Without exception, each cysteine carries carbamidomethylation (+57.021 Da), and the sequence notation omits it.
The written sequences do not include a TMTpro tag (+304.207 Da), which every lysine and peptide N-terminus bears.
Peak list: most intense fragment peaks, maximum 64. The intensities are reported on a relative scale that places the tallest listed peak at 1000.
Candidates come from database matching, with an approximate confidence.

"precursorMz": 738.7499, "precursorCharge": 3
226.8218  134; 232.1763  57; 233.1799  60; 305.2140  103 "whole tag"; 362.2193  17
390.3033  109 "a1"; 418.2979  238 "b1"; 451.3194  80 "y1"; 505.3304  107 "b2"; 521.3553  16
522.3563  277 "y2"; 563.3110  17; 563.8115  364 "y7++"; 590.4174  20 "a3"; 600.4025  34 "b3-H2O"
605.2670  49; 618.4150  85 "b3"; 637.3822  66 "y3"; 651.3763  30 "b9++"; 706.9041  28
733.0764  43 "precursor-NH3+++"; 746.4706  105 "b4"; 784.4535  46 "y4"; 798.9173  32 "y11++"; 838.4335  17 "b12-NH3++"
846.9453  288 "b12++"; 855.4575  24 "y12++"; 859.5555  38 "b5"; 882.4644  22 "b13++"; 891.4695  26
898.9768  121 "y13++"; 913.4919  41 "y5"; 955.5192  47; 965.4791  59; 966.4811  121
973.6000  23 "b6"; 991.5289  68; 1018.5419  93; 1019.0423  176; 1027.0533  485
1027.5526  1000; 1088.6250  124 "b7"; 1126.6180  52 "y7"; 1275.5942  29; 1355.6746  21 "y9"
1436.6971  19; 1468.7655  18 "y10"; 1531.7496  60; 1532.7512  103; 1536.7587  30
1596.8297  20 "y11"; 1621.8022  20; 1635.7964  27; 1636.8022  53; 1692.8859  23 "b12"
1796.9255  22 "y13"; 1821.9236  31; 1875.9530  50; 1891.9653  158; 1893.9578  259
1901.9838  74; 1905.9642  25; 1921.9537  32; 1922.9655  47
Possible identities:
1. ISIQLNDGREFDAK (0.99)
Mods: only the fixed ones
Molecular formula: C85[13C]14H162N22[15N]4O30
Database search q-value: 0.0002

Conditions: The protein sample was treated with trypsin for digestion. What were the spectra measured on? Orbitrap Fusion Lumos.